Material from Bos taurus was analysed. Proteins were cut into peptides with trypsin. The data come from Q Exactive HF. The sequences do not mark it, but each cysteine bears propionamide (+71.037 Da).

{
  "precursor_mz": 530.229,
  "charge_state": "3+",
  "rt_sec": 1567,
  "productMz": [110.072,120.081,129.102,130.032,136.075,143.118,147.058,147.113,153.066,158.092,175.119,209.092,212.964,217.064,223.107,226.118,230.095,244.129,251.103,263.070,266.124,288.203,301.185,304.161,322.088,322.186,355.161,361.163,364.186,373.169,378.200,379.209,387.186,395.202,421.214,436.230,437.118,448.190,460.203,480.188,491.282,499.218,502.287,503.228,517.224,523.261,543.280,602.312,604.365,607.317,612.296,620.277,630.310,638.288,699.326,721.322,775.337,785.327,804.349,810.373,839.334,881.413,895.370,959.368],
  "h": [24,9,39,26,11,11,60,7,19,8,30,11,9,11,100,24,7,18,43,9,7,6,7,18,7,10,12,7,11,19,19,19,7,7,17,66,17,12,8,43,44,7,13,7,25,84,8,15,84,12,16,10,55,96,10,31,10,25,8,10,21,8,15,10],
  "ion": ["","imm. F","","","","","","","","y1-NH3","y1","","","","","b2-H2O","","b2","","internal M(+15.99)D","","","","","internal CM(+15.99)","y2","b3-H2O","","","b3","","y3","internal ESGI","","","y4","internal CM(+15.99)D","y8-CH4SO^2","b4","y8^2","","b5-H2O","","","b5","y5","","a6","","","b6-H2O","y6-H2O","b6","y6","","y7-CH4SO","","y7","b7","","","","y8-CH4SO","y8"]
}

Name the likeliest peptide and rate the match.
DKESGICM(+15.99)DSGGFR [0.99]